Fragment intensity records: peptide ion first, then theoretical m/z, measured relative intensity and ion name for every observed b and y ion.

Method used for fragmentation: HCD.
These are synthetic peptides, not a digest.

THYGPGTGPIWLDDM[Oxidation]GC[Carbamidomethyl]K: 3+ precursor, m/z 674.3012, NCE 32
147.113	28	y1
239.114	29	b2
307.140	9	b6²⁺
307.143	9	y2
364.165	14	y3
402.177	14	b3
434.701	17	b9²⁺
459.199	9	b4
491.243	5	b10²⁺
511.200	23	y4
520.712	6	y8²⁺
556.251	6	b5
584.283	18	b11²⁺
613.273	10	b6
625.781	7	y10²⁺
626.227	27	y5
640.825	5	b12²⁺
714.321	16	b7
741.254	100	y6
771.342	95	b8
854.338	92	y7
981.479	72	b10
1040.418	83	y8
1167.558	15	b11
1280.642	6	b12

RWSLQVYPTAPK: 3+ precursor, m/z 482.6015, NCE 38
147.113	53	y1
244.166	100	y2
257.155	5	y5²⁺
315.203	25	y3
343.188	4	b2
416.250	11	y4
430.220	31	b3
513.303	53	y5
543.304	50	b4
671.362	69	b5
676.366	19	y6
770.431	26	b6

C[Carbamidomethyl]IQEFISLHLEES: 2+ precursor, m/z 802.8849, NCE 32
106.050	4	y1
274.122	100	b2
402.181	54	b3
477.219	7	y4
531.223	36	b4
564.779	10	b9²⁺
614.278	80	y5
678.292	20	b5
727.362	37	y6
814.394	45	y7
927.478	33	y8
1074.547	34	y9
1203.589	39	y10
1331.648	39	y11
1370.677	8	b11

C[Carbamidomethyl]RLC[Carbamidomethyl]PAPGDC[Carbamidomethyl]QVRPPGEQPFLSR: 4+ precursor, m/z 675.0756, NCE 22
295.631	7	b4²⁺
310.182	6	y5²⁺
344.157	17	b5²⁺
379.675	50	b6²⁺
428.202	3	b7²⁺
514.226	2	b9²⁺
557.619	3	y14³⁺
564.296	2	y10²⁺
590.254	17	b4
594.241	2	b10²⁺
619.356	11	y5
642.346	6	y11²⁺
647.320	84	y17³⁺
658.271	5	b11²⁺
691.881	4	y12²⁺
703.350	5	y19³⁺
707.805	2	b12²⁺
755.910	7	y13²⁺
758.344	41	b6
785.855	6	b13²⁺
835.925	7	y14²⁺
893.439	5	y15²⁺
921.949	9	y16²⁺
970.476	100	y17²⁺
975.940	5	b17²⁺
1005.994	2	y18²⁺
1039.969	5	b18²⁺
1054.521	2	y19²⁺

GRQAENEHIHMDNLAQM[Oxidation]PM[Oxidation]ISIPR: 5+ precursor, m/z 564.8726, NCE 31
175.119	12	y1
272.172	22	y2
385.256	9	y3
415.234	45	y7²⁺
461.710	12	b8²⁺
472.288	73	y4
473.546	35	b12³⁺
511.560	54	b13³⁺
518.252	7	b9²⁺
542.268	11	b5
549.255	46	b14³⁺
572.934	30	b15³⁺
585.372	63	y5
586.781	22	b10²⁺
615.620	20	b16³⁺
656.311	5	b6
664.632	7	b17³⁺
701.863	4	y12²⁺
709.815	13	b12²⁺
722.348	7	y18³⁺
766.837	100	b13²⁺
785.354	10	b7
823.379	34	b14²⁺
829.460	35	y7
850.395	7	b22³⁺
858.897	40	b15²⁺
922.926	16	b16²⁺
1035.497	12	b9

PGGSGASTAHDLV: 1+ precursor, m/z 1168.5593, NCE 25
483.256	22	y4
554.293	11	y5
686.310	25	b9
742.373	17	y7
823.369	72	b10
870.432	12	y9
938.396	99	b11
1014.485	17	y11
1051.480	100	b12
1071.506	14	y12

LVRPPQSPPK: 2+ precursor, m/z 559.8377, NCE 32
147.113	29	y1
213.160	8	b2
244.166	41	y2
341.218	100	y3
346.216	7	b6²⁺
369.261	42	b3
389.732	17	b7²⁺
428.250	16	y4
438.259	16	b8²⁺
453.761	7	y8²⁺
486.785	3	b9²⁺
503.296	4	y9²⁺
653.362	3	y6
691.425	25	b6
778.457	95	b7
875.510	3	b8
906.516	8	y8

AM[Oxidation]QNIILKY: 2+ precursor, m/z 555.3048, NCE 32
182.081	31	y1
219.080	38	b2
310.176	100	y2
347.138	8	b3
423.260	38	y3
461.181	18	b4
464.768	2	b8²⁺
519.786	3	y8²⁺
536.344	25	y4
574.265	41	b5
649.428	8	y5
687.349	19	b6
763.471	16	y6
800.433	9	b7
891.530	40	y7

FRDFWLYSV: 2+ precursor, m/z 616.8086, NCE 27
118.086	12	y1
205.118	84	y2
368.182	16	y3
376.679	4	b5²⁺
433.221	7	b6²⁺
481.266	1	y4
514.753	8	b7²⁺
558.269	7	b8²⁺
566.272	4	b4
752.352	27	b5
865.436	98	b6
1028.499	100	b7
1115.531	17	b8